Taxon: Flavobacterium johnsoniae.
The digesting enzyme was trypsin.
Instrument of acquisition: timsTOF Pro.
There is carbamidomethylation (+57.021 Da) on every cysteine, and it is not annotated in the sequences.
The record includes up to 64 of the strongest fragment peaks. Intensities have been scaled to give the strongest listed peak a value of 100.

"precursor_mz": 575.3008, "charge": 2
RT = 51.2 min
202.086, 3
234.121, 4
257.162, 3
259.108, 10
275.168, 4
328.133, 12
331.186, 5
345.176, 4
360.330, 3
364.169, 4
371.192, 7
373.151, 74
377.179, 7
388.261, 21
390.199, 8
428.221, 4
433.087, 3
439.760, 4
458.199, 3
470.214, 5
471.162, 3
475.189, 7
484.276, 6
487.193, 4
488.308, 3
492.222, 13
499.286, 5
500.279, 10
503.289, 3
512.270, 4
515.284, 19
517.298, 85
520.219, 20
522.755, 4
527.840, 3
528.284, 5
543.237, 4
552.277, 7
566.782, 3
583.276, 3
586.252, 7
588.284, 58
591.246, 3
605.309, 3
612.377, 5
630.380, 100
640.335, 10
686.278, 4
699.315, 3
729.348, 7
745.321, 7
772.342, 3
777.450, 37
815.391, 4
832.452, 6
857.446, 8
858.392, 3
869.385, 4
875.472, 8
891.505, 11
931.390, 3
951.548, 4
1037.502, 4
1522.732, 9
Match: (pyro)-QFNFIEIQK
Match confidence: firm, 99%
Modifications: cyclisation to pyroglutamate on the N-terminus
Theoretical neutral mass: 1148.5866 Da
Precursor error: +0.4 ppm
Share of listed intensity explained: 55%
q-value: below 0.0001
Source protein: DUF4249 domain-containing protein (SAMN05444388_10681, A0A1M5PXD9)
Residues: 83-91
Order not fixed by the main ion series: Q1-F2, E6-I7, Q8-K9
Peak annotations:
mz,ion
257.162,y2-H2O
259.108,b2
275.168,y2
371.192,int EIQ
373.151,b3
390.199,int FIE
484.276,int IEIQ
492.222,a4
499.286,y4-H2O
503.289,int FIEI
517.298,y4
520.219,b4
566.782,precursor-NH3 2+
612.377,y5-H2O
630.380,y5
745.321,b6-NH3
777.450,y6